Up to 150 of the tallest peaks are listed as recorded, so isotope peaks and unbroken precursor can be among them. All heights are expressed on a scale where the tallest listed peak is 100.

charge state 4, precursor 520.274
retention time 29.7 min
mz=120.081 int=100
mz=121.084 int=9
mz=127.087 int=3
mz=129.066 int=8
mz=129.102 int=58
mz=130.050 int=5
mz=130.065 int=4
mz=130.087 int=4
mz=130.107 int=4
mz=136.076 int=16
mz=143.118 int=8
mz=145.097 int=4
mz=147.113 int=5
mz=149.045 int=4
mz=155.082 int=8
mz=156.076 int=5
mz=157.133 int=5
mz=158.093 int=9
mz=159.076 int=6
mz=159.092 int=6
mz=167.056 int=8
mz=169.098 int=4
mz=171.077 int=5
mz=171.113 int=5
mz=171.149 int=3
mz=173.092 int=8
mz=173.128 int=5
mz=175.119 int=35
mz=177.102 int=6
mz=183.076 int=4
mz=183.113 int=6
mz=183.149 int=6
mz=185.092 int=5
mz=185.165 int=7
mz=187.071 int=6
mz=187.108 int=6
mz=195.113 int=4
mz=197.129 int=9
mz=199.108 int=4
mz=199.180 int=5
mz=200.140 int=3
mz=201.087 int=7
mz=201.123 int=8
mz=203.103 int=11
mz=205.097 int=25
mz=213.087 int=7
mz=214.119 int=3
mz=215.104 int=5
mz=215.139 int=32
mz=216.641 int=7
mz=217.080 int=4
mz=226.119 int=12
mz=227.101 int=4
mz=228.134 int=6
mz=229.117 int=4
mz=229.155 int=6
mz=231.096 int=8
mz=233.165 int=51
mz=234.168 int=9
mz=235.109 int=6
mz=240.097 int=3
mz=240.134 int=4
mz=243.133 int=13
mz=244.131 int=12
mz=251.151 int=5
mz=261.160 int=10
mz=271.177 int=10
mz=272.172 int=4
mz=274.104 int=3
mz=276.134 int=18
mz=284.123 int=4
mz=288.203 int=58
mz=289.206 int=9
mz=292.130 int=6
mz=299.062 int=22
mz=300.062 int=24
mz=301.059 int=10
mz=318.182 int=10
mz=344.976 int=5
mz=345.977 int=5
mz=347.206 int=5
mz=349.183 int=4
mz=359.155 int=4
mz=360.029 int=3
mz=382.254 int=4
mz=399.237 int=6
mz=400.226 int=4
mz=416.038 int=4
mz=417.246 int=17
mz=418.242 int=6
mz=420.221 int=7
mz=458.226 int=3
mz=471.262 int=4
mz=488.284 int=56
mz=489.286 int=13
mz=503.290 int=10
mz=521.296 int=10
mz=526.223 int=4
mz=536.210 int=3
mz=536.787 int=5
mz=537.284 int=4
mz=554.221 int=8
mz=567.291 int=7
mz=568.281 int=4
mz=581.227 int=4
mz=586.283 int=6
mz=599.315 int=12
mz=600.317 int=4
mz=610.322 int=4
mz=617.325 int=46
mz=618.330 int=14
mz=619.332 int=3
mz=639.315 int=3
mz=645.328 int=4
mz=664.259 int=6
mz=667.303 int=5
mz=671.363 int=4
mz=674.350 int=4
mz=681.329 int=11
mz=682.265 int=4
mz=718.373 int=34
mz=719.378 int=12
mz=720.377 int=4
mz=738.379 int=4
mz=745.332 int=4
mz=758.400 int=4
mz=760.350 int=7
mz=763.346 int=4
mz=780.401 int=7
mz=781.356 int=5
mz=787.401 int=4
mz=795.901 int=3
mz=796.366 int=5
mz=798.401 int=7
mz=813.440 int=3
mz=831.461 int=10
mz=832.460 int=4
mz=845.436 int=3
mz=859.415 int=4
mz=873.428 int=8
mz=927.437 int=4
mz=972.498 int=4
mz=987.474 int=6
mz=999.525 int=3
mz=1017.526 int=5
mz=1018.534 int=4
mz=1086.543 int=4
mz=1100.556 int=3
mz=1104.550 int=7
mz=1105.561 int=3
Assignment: LFGAVDKDKSGELTEAELR 0.99
Modifications: none | Elemental formula: C90H148N24O32 | Intensity explained: 58% | Cleavages seen: 13 of 18 | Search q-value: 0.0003 | Residues the ladder does not order: L1-F2, D6-K9, G11-E12
Labelled peaks:
| m/z | ion |
|---|---|
| 120.081 | imm F |
| 121.084 | imm F M+1 |
| 129.066 | int. GA |
| 143.118 | int. AV-CO |
| 158.093 | y1-NH3 |
| 159.076 | int. GE-CO |
| 171.113 | int. AV |
| 173.092 | int. EA-CO |
| 175.119 | y1 |
| 177.102 | int. FG-CO |
| 183.076 | int. EA-H2O |
| 187.071 | int. GE |
| 187.108 | int. VD-CO |
| 197.129 | int. LT-H2O |
| 201.087 | int. EA |
| 203.103 | int. TE-CO |
| 205.097 | int. FG |
| 213.087 | int. TE-H2O |
| 215.104 | int. VD |
| 215.139 | int. LT |
| 228.134 | int. GAV |
| 231.096 | int. TE |
| 233.165 | a2 |
| 234.168 | a2 M+1 |
| 243.133 | int. EL |
| 244.131 | int. DK |
| 261.160 | b2 |
| 271.177 | y2-NH3 |
| 274.104 | int. SGE |
| 276.134 | int. FGA |
| 288.203 | y2 |
| 289.206 | y2 M+1 |
| 318.182 | b3 |
| 359.155 | int. DKD |
| 399.237 | y3-H2O |
| 417.246 | y3 |
| 458.226 | int. VDKD |
| 488.284 | b5 |
| 489.286 | b5 M+1 |
| 599.315 | y5-H2O |
| 600.317 | y5-H2O M+1 |
| 617.325 | y5 |
| 618.330 | y5 M+1 |
| 619.332 | y5 M+2 |
| 718.373 | y6 |
| 719.378 | y6 M+1 |
| 720.377 | y6 M+2 |
| 795.901 | b15(2+) |
| 813.440 | y7-H2O |
| 831.461 | y7 |
| 832.460 | y7 M+1 |
| 845.436 | y15(2+) |
| 1017.526 | y9 |
| 1018.534 | y9 M+1 |
| 1086.543 | y10-H2O |
| 1104.550 | y10 |
| 1105.561 | y10 M+1 |
Another precursor seems to contribute: HNDVDTVVNFASSR (3+), giving y3 349.183, y4 420.221, y5 567.291, b5 581.227, y6 681.329, y7 780.401

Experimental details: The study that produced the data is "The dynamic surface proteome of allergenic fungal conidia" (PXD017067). Experimental condition: organism: Alternaria alternata; material: resting conidia. Protein digestion was performed with trypsin. The instrument in this experiment was Q Exactive.